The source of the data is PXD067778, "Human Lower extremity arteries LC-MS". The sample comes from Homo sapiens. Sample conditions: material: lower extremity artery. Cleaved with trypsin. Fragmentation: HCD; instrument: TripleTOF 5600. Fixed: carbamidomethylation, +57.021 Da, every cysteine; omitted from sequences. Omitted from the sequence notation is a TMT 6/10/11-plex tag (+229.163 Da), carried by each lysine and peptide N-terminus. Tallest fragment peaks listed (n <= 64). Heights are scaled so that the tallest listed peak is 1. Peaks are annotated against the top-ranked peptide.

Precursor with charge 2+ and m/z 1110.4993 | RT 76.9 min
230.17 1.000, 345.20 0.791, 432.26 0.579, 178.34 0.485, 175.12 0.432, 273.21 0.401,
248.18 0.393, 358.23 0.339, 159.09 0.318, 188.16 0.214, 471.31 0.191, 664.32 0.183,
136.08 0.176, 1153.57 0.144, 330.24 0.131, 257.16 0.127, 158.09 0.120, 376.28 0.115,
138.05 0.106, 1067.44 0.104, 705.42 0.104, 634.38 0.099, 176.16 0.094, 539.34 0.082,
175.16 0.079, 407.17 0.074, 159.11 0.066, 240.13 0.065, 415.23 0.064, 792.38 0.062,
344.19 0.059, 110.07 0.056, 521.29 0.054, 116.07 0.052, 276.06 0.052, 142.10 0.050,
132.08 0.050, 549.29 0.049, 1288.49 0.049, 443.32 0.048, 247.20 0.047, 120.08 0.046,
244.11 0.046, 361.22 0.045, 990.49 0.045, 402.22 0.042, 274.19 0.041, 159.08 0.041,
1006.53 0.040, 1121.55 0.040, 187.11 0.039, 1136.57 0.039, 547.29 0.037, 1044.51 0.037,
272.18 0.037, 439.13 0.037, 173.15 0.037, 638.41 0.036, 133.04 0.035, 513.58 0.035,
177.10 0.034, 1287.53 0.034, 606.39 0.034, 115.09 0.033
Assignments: 175.12 = y(1); 274.19 = y(2); 361.22 = y(3); 432.26 = y(4); 547.29 = y(5); 990.49 = y(9); 1153.57 = y(10); 345.20 = b(1); 402.22 = b(2); 549.29 = b(3); 664.32 = b(4); 792.38 = b(5); 1067.44 = b(7); 1287.53 = b(9); 158.09 = y(1)-NH3; 257.16 = y(2)-NH3; 344.19 = y(3)-NH3; 415.23 = y(4)-NH3; 521.29 = a(3); 159.08 = internal AS; 159.11 = internal SV-CO; 187.11 = internal SV; 244.11 = internal GW; 276.06 = internal CD; 407.17 = internal YGW; 120.08 = imm F; 133.04 = imm C(cam); 136.08 = imm Y; 159.09 = imm W; 230.17 = intact tag
Sequences that fit:
- N[Deamidated]GFDQCDYGWLSDASVR (99%)
Mods: deamidation on N1 | Monoisotopic mass: 2218.9792 Da | Intensity explained: 57% | Cleavages seen: 13 of 16 | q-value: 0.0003 | Neutral mass: 2218.984 Da | Residues whose order the peaks leave open: C6-D7, W10-S12